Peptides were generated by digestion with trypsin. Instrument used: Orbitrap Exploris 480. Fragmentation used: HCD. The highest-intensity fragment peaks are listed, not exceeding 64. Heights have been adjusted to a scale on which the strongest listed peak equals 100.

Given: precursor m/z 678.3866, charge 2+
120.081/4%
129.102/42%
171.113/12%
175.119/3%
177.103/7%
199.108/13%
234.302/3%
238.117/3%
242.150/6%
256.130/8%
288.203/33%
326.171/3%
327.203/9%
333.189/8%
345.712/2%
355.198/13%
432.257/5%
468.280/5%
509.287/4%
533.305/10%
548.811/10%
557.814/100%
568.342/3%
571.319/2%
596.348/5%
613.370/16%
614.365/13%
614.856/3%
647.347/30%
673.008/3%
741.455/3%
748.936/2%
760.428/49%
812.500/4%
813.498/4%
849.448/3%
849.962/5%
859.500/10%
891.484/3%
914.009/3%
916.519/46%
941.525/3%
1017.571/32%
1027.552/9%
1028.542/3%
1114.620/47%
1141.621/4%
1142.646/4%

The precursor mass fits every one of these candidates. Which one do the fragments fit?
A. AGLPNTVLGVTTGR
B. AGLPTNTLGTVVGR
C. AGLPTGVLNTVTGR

C fits best. Matching the b and y ions to the spectrum gives 9 for A, 8 for B and 15 for C.

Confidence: confident, 99%
Assigned peaks: {"y1": 175.12, "y3": 333.19, "y4": 432.26, "y5": 533.31, "y6": 647.35, "y7": 760.43, "y8": 859.50, "y9": 916.52, "y10": 1017.57, "y10 2+": 509.29, "y11": 1114.62, "y11 2+": 557.81, "y12 2+": 614.37, "b3": 242.15, "b7": 596.35, "y11-H2O 2+": 548.81, "a7": 568.34, "int. GL": 171.11, "int. PT": 199.11, "int. PTG-H2O": 238.12, "int. PTG": 256.13, "int. VLN": 327.20, "int. PTGV": 355.20, "int. PTGVL": 468.28}